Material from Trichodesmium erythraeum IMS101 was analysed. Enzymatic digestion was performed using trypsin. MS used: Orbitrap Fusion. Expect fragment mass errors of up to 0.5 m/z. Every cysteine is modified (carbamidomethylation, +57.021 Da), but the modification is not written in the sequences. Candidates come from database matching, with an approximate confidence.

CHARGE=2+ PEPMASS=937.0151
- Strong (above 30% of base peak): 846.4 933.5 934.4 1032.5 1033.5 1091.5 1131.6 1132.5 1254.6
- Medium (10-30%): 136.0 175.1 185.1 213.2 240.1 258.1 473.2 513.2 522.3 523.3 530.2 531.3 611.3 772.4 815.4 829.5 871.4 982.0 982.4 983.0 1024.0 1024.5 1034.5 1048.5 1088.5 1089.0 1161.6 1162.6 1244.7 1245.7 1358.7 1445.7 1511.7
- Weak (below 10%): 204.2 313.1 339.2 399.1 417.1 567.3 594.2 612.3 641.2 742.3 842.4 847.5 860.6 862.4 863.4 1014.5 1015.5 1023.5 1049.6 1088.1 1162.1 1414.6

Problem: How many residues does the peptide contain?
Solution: 17 residues long.

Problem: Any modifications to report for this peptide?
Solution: No, there is none to report.

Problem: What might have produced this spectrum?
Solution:
#1 IVTNSNLVVSPFENALR - 0.99

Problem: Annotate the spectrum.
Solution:
| m/z | ion |
|---|---|
| 175.1 | y(1) |
| 185.1 | a(2) |
| 213.2 | b(2) |
| 473.2 | y(4) |
| 611.3 | b(6)-H2O |
| 742.3 | b(7) |
| 829.5 | y(7)-NH3 |
| 846.4 | y(7) |
| 847.5 | y(7) iso1 |
| 933.5 | y(8) |
| 934.4 | y(8) iso1 |
| 1014.5 | y(9)-H2O |
| 1032.5 | y(9) |
| 1033.5 | y(9) iso1 |
| 1131.6 | y(10) |
| 1132.5 | y(10) iso1 |
| 1244.7 | y(11) |
| 1245.7 | y(11) iso1 |
| 1254.6 | b(12)-NH3 |
| 1358.7 | y(12) |
| 1445.7 | y(13) |

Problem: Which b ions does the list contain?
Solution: b2 and b7.

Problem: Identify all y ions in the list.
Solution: y1, y4, y7, y8, y9, y10, y11, y12 and y13.

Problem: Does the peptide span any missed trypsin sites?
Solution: Missed cleavages: none.